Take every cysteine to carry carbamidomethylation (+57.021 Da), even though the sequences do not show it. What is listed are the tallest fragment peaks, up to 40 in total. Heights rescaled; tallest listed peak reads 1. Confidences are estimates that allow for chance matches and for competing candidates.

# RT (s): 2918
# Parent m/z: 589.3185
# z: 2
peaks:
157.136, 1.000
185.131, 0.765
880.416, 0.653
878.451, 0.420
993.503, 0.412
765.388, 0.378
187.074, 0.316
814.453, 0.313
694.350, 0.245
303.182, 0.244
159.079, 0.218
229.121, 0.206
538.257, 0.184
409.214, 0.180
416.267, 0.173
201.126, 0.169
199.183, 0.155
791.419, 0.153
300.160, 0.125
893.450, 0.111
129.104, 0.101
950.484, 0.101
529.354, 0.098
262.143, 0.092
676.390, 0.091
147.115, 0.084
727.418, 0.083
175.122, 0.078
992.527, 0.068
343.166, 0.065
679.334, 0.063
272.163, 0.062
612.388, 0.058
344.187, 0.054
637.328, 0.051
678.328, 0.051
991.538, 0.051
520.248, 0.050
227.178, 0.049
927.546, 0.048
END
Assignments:
* 147.115 = y1 +K
* 262.143 = y2 +D
* 409.214 = y3 +F
* 538.257 = y4 +E
* 637.328 = y5 +V
* 694.350 = y6 +G
* 765.388 = y7 +A
* 880.416 = y8 +D
* 993.503 = y9 +I
* 185.131 = b2 +AL
* 129.104 = y1-18
* 520.248 = y4-18
* 157.136 = a2
* 159.079 = internal-DA-28
* 187.074 = internal-DA
* 199.183 = internal-LI-28
* 201.126 = internal-ID-28
* 227.178 = internal-LI
* 229.121 = internal-ID
* 300.160 = internal-IDA
* 343.166 = internal-DAGV
Peptide: ALIDAGVEFDK
Estimated confidence: 0.99
Elemental formula: C53H84N12O18
Species: Carnobacterium divergens
Measured neutral mass: 1176.622 Da

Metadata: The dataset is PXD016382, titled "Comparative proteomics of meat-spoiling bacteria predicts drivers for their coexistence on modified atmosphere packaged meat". Proteins were cut into peptides with trypsin. Fragmentation: HCD; instrument: Q Exactive HF-X.